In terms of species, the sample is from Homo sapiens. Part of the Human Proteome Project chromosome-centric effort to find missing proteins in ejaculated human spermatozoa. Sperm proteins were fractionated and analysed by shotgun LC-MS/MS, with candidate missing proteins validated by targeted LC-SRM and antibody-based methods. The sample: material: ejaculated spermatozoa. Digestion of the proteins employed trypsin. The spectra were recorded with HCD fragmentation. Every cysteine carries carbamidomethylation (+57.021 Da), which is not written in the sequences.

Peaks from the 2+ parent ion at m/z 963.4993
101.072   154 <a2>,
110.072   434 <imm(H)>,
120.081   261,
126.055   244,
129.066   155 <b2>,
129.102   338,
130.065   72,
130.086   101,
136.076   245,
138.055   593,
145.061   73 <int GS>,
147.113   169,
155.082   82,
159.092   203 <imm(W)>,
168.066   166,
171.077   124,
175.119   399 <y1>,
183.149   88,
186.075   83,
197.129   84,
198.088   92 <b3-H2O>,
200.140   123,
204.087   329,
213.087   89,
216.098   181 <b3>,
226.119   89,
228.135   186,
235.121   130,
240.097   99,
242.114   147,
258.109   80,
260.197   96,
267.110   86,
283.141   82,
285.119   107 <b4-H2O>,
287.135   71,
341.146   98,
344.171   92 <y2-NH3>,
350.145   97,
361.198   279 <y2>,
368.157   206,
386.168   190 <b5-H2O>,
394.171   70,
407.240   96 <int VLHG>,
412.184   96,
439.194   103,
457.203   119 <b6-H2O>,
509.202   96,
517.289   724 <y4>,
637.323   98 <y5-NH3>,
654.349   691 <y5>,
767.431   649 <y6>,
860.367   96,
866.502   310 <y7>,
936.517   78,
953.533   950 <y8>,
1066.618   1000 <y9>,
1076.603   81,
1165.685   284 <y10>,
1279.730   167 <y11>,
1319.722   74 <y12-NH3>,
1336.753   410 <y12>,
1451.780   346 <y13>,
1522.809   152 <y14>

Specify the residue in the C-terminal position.
It is arginine (R).

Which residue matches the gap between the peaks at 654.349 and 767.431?
The separation is 113.082, consistent with leucine or isoleucine (L/I) at residue mass 113.084.

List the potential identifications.
AGSSTADGNVLSVLHGVWR
Assignment confidence: confident

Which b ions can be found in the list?
b2 and b3.

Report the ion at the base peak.
m/z 1066.618 is due to y9, that is, the last 9 residues (LSVLHGVWR), charge 1+.